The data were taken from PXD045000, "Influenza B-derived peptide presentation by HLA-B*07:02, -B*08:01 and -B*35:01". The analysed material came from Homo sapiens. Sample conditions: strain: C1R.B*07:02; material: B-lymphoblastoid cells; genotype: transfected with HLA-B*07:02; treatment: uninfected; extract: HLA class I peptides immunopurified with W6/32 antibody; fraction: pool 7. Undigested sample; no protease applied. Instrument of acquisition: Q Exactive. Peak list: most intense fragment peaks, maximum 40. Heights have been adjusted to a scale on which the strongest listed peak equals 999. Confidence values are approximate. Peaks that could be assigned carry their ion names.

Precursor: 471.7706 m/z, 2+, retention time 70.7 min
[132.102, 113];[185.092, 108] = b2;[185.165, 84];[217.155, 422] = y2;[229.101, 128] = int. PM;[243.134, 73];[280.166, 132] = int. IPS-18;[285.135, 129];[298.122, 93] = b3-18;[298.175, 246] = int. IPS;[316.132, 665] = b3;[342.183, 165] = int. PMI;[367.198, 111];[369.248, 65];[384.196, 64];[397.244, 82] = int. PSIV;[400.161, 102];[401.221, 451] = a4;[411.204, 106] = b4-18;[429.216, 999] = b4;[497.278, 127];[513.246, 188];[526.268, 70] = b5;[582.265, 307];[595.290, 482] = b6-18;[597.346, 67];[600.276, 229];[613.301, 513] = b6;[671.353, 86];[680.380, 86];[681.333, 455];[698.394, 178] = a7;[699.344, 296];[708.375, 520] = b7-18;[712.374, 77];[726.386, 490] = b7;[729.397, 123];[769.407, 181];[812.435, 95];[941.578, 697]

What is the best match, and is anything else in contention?
1) SPMIPSIVV [very strong]

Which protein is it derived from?
Rac GTPase-activating protein 1 (RACGAP1, Q9H0H5), residues 359 to 367.

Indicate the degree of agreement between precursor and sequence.
The computed m/z is 471.7701; the error is therefore +1.1 ppm.